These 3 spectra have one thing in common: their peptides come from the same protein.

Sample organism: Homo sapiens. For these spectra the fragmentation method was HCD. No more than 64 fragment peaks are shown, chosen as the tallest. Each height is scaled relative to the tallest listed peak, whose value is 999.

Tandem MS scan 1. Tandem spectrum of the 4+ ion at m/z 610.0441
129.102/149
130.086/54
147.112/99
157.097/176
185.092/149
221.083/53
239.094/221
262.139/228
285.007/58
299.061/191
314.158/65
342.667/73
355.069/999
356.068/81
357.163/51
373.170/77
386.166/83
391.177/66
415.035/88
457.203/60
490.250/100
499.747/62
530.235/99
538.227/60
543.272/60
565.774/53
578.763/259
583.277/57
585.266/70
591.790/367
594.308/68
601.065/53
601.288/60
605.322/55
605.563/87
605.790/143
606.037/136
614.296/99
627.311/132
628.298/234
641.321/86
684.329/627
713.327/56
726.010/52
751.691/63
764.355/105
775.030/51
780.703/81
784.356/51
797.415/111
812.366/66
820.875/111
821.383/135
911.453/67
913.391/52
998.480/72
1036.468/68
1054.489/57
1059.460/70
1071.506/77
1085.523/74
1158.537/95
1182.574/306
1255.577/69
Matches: {"PSGSQQQAEKDVPSSNIGHVEDK": "very strong"}
Matched peaks: y1 (147.11); y2 (262.14); y3 (391.18); y4 (490.25); y5 (627.31); y5^2 (314.16); y6 (684.33); y6^2 (342.67); y7 (797.42); y8 (911.45); y9 (998.48); y9^2 (499.75); y10 (1085.52); y11 (1182.57); y11^2 (591.79); y12^2 (641.32); y21^3 (751.69); y22^3 (780.70); b2 (185.09); b5 (457.20); b6 (585.27); b7 (713.33); b8 (784.36); b9 (913.39); b11^2 (578.76); b12 (1255.58); b12^2 (628.30); b16^2 (820.88); b21^3 (726.01); b22^3 (764.36); y1-H2O (129.10); y1-NH3 (130.09); y3-H2O (373.17); y11-NH3^2 (583.28); b16-NH3^2 (812.37); a2 (157.10); p-NH3^4 (605.79); int PSSN (386.17); p-NH3^4 iso1 (606.04); b16^2 iso1 (821.38)

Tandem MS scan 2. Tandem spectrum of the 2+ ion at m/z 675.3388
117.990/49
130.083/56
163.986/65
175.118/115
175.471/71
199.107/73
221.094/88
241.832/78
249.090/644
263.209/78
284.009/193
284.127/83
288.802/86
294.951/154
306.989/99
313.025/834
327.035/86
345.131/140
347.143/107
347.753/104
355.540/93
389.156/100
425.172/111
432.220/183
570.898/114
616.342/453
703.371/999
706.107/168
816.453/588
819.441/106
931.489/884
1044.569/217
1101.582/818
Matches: {"M[Oxidation]TGLDLSAIQER": "very strong"}
Matched peaks: y1 (175.12); y3 (432.22); y5 (616.34); y6 (703.37); y7 (816.45); y8 (931.49); y9 (1044.57); y10 (1101.58); b2 (249.09); a2 (221.09)

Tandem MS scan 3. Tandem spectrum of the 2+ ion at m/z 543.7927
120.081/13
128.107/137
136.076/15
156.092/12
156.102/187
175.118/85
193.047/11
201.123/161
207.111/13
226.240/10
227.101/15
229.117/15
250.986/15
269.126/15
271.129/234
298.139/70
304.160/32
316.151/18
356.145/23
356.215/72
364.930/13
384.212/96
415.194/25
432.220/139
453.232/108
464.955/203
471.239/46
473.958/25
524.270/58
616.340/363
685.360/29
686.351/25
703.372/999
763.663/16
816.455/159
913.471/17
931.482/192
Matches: {"[Acetyl]-LDLSAIQER": "very strong"}
Matched peaks: y1 (175.12); y2 (304.16); y3 (432.22); y5 (616.34); y6 (703.37); y7 (816.46); y8 (931.48); b1 (156.10); b2 (271.13); b3 (384.21); b4 (471.24); y3-NH3 (415.19); y6-H2O (685.36); y6-NH3 (686.35); y8-H2O (913.47); b4-H2O (453.23); b5-H2O (524.27); a1 (128.11); a3 (356.22); int LS (201.12); int DL (229.12); int DLS-H2O (298.14); int DLS (316.15)

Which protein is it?
Lymphocyte transmembrane adapter 1 (LAX1, Q8IWV1).

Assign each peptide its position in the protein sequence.
MTGLDLSAIQER (271-282), LDLSAIQER (274-282), PSGSQQQAEKDVPSSNIGHVEDK (302-324).

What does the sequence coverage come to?
35 of 398 residues, which is 9%.